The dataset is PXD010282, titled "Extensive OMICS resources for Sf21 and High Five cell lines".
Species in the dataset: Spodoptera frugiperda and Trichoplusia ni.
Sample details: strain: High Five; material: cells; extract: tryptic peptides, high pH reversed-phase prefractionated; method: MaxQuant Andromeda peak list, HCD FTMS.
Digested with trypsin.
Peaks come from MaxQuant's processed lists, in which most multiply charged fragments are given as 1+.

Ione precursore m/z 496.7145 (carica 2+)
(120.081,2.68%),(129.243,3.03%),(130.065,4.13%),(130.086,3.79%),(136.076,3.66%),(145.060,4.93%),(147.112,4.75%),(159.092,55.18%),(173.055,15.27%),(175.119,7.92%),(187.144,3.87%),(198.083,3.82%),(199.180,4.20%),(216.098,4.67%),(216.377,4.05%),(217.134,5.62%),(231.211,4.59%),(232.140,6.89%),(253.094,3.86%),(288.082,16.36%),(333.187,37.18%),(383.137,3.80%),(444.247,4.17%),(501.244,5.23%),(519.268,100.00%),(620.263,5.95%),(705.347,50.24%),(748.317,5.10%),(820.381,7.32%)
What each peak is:
175.119 → y1 +R
232.140 → y2 +G
333.187 → y3 +T
519.268 → y4 +W
705.347 → y5 +W
820.381 → y6 +D
173.055 → b2 +DG
288.082 → b3 +D
145.060 → a2
159.092 → immonium W
Top hit: DGDWWTGR - firm
Mods: none
Elemental formula: C44H57N13O14
Monoisotopic mass: 991.4148 Da
Precursor error: -0.3 ppm
Backbone bonds with an ion: 6 of 7
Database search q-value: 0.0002
Measured neutral mass: 991.414 Da